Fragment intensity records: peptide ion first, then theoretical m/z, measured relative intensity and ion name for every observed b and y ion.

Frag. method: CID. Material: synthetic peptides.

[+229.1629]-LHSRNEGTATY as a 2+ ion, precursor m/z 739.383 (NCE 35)
1296.686 0.010 b10
1195.638 0.150 b9
1135.513 0.930 y10
1124.601 0.070 b8
1023.553 0.080 b7
998.454 0.430 y9
966.532 0.190 b6
911.422 0.140 y8
837.489 0.080 b5
755.321 0.020 y7
723.446 0.210 b4
648.847 1.000 b10++
641.278 0.030 y6
598.323 0.950 b9++
568.260 0.140 y10++
567.345 0.140 b3
562.804 0.490 b8++
512.235 0.200 y5
499.731 0.030 y9++
483.770 0.980 b6++
480.313 0.310 b2
456.215 0.010 y8++
455.214 0.020 y4
419.248 0.230 b5++
354.166 0.050 y3
343.254 0.460 b1
283.129 0.110 y2

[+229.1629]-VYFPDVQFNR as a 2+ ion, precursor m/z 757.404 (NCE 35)
1339.688 0.040 b9
1225.646 0.030 b8
1185.569 0.320 y9
1078.577 0.080 b7
1022.505 0.160 y8
950.518 0.080 b6
875.437 0.300 y7
851.450 0.800 b5
778.384 0.020 y6
736.423 0.030 b4
663.357 1.000 y5
639.370 0.310 b3
564.289 0.020 y4
492.302 0.210 b2
436.230 0.020 y3
329.239 0.180 b1

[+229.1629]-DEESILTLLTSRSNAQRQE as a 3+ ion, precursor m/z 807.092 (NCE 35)
1402.740 0.014 y12
1344.746 0.028 b10
1289.656 0.014 y11
1243.698 0.056 b9
1176.572 0.014 y10
1136.608 0.028 b18++
1130.614 0.409 b8
1075.524 0.056 y9
1072.579 0.070 b17++
1038.040 1.000 y18++
1017.530 0.338 b7
994.529 0.634 b16++
988.492 0.042 y8
973.519 0.761 y17++
930.499 0.296 b15++
916.482 0.493 b6
908.997 0.620 y16++
894.981 0.239 b14++
865.481 0.113 y15++
837.959 0.056 b13++
832.391 0.310 y7
794.443 0.352 b12++
752.397 0.254 y13++
745.359 0.183 y6
701.873 0.169 y12++
690.314 0.563 b4
645.331 0.099 y11++
631.316 0.141 y5
603.282 0.239 b3
588.789 0.070 y10++
560.279 0.070 y4
538.266 0.042 y9++
494.750 0.042 y8++
474.240 0.155 b2
432.220 0.070 y3
416.699 0.042 y7++
345.197 0.211 b1
276.119 0.014 y2

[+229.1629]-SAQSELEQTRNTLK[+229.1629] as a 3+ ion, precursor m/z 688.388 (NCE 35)
1547.859 0.010 y11
1331.784 0.010 y9
1218.700 0.020 y8
1203.605 0.040 b9
1102.558 0.110 b8
1089.658 0.030 y7
974.499 0.500 b7
961.599 0.020 y6
873.981 0.480 y13++
860.552 0.020 y5
845.457 0.340 b6
844.444 0.270 b13++
838.462 0.180 y12++
787.902 0.080 b12++
774.433 0.300 y11++
737.378 0.120 b11++
732.373 0.690 b5
730.917 0.130 y10++
704.450 0.430 y4
680.357 0.050 b10++
666.396 1.000 y9++
609.854 0.090 y8++
603.330 0.130 b4
590.407 0.230 y3
545.333 0.500 y7++
516.298 0.220 b3
489.360 0.270 y2
481.303 0.070 y6++
430.779 0.030 y5++
388.239 0.110 b2
376.276 0.390 y1
317.202 0.110 b1

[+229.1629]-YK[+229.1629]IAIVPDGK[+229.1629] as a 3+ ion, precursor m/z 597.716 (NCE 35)
1146.765 0.040 b6
1047.697 0.020 b5
928.567 0.020 y7
857.529 0.030 y6
744.445 0.080 y5
708.437 0.010 b9++
699.958 0.020 y9++
679.926 0.170 b8++
645.377 0.510 y4
573.886 1.000 b6++
548.324 0.050 y3
524.352 0.610 b5++
467.810 0.330 b4++
433.297 0.250 y2
432.291 0.080 b3++
376.276 0.050 y1
372.726 0.010 y5++
323.192 0.060 y4++

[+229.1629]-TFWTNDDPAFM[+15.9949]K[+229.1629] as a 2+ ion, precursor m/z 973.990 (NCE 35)
1616.762 0.020 y11
1571.704 0.010 b11
1469.693 0.030 y10
1424.668 0.040 b10
1283.614 0.050 y9
1277.600 0.030 b9
1182.566 0.030 y8
1109.510 1.000 b7
1068.523 0.020 y7
994.483 0.340 b6
953.496 0.130 y6
879.456 0.050 b5
838.469 0.560 y5
765.413 0.060 b4
670.380 0.020 y3
664.366 0.090 b3
523.311 0.020 y2
478.286 0.080 b2
376.276 0.050 y1
331.218 0.030 b1

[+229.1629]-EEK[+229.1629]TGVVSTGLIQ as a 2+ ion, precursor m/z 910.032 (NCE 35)
1559.905 0.020 b11
1460.852 0.010 y12
1389.799 0.020 b9
1288.751 0.030 b8
1201.719 0.070 b7
1102.651 0.050 b6
946.561 0.020 b4
873.504 0.010 y9
845.513 0.040 b3
836.998 0.910 b12++
780.456 1.000 b11++
723.914 0.400 b10++
695.403 0.070 b9++
618.346 0.010 y6
601.363 0.090 b7++
551.829 0.050 b6++
488.255 0.030 b2
359.213 0.010 b1

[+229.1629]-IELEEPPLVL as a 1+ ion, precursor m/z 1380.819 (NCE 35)
1249.724 0.660 b9
1150.656 0.240 b8
1037.572 0.010 b7
940.519 0.130 b6
843.466 1.000 b5
714.424 0.330 b4
585.381 0.090 b3
538.360 0.130 y5
472.297 0.100 b2

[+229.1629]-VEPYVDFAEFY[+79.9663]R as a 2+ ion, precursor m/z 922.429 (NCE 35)
1669.739 0.110 b11
1515.619 0.050 y11
1426.709 0.100 b10
1386.577 0.910 y10
1289.524 0.150 y9
1279.641 0.290 b9
1150.598 0.160 b8
1126.460 0.150 y8
1079.561 0.150 b7
1027.392 0.310 y7
932.493 0.910 b6
912.365 1.000 y6
817.466 0.290 b5
765.297 0.150 y5
758.313 0.060 y11++
718.397 0.150 b4
694.260 0.080 y4
645.266 0.030 y9++
565.217 0.200 y3
563.734 0.020 y8++
555.334 0.030 b3
458.281 0.760 b2
456.686 0.020 y6++
418.149 0.030 y2
329.239 0.220 b1

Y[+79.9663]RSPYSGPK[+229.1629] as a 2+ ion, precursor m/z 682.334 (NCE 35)
1120.631 0.070 y8
988.392 0.200 b8
964.530 0.400 y7
891.340 0.660 b7
877.498 0.780 y6
834.318 0.080 b6
780.445 0.120 y5
747.286 0.410 b5
617.382 1.000 y4
584.223 0.240 b4
560.819 0.140 y8++
530.350 0.510 y3
494.700 0.090 b8++
487.170 0.250 b3
482.769 0.120 y7++
473.328 0.750 y2
446.173 0.100 b7++
439.253 0.170 y6++
417.663 0.130 b6++
400.138 0.420 b2
390.726 0.030 y5++
376.276 0.490 y1
374.147 0.050 b5++
309.195 0.020 y4++
292.615 0.030 b4++

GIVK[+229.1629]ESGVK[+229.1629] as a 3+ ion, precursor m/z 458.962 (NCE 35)
756.482 0.050 b5
748.440 0.120 y5
659.429 0.020 y8++
627.439 0.070 b4
619.398 0.440 y4
602.887 0.130 y7++
553.353 0.520 y6++
532.366 1.000 y3
500.305 0.930 b8++
475.344 0.330 y2
450.771 0.770 b7++
422.260 0.730 b6++
378.744 0.360 b5++
376.276 0.970 y1
374.724 0.090 y5++
314.223 0.160 b4++
310.202 0.050 y4++
270.181 0.110 b3
266.686 0.020 y3++
238.176 0.020 y2++
171.113 0.060 b2

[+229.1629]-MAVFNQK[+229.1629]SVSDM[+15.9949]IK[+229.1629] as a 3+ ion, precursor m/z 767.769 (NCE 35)
963.515 0.400 b13++
885.995 0.200 y11++
833.455 1.000 b11++
732.426 0.400 b9++
682.892 0.200 b8++
639.376 0.400 b7++
636.395 0.400 y3
489.360 0.200 y2
376.276 0.400 y1

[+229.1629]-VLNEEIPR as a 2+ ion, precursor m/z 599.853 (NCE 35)
1024.588 0.060 b7
927.535 0.500 b6
870.468 0.460 y7
814.451 1.000 b5
757.384 0.150 y6
685.408 0.450 b4
643.341 0.050 y5
556.366 0.120 b3
514.298 0.390 y4
442.323 0.130 b2
385.256 0.480 y3
329.239 0.200 b1
272.172 0.140 y2
175.119 0.040 y1